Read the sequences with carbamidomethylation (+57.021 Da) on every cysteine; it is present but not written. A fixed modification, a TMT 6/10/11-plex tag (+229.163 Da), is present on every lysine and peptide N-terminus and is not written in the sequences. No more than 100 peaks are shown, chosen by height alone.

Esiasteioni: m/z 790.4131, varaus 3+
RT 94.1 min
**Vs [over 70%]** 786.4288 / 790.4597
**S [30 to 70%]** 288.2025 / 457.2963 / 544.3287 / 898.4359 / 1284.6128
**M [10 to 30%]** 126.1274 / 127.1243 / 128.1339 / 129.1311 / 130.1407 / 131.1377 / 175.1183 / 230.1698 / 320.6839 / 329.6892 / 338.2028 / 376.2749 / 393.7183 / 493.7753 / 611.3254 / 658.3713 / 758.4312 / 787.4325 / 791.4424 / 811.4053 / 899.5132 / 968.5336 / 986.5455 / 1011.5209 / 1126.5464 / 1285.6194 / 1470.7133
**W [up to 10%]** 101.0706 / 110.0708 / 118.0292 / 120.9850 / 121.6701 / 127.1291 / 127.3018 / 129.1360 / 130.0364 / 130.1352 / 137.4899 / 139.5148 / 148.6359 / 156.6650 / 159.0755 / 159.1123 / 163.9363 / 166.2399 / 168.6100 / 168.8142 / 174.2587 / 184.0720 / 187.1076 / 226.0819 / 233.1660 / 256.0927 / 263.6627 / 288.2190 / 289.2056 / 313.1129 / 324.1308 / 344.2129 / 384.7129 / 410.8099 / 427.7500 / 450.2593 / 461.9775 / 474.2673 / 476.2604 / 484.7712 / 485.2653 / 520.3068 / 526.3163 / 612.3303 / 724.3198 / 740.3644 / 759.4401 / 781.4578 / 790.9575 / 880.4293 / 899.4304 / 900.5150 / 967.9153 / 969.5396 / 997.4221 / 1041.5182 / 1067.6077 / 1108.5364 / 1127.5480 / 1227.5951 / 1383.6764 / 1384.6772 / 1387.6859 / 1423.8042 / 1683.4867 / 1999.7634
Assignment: NISNQLSVGTDISAEHADLR - very high
Modified residues: only the fixed ones; Monoisotopic mass: 2368.2186 Da; Share of listed intensity explained: 68%; Protein's organism: Felis catus; Stretches of unproven order: A17-D18
Fragment annotation: y1 (175.1183); y2 (288.2025); y4 (474.2673); y5 (611.3254); y6 (740.3644); y7 (811.4053); y8 (898.4359); y9 (1011.5209); y10 (1126.5464); y11 (1227.5951); y12 (1284.6128); y13 (1383.6764); y14 (1470.7133); b1 (344.2129); b2 (457.2963); b3 (544.3287); b4 (658.3713); b5 (786.4288); b6 (899.5132); b7 (986.5455); b18++ (1041.5182); y8-H2O (880.4293); y10-H2O (1108.5364); b3-H2O (526.3163); b7-H2O (968.5336); b8-H2O (1067.6077); a5 (758.4312); internal GT (159.0755); internal SV-CO (159.1123); internal SV (187.1076); internal HAD (324.1308); immonium Q (101.0706); immonium H (110.0708); cleaved tag (230.1698); reporter (126.1274); reporter (127.1243); reporter (127.1291); reporter (128.1339); reporter (129.1311); reporter (129.1360); reporter (130.1352); reporter (130.1407); reporter (131.1377); y2 M+1 (289.2056); y5 M+1 (612.3303); a5 M+1 (759.4401); b5 M+1 (787.4325); b6 M+1 (900.5150); b7-H2O M+1 (969.5396); y10 M+1 (1127.5480); y12 M+1 (1285.6194); y13 M+1 (1384.6772)

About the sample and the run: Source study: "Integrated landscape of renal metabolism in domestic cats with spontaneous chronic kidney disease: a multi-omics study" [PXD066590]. Sample source (organism): Felis catus. The proteins had been digested by trypsin. Recorded on Orbitrap Fusion Lumos.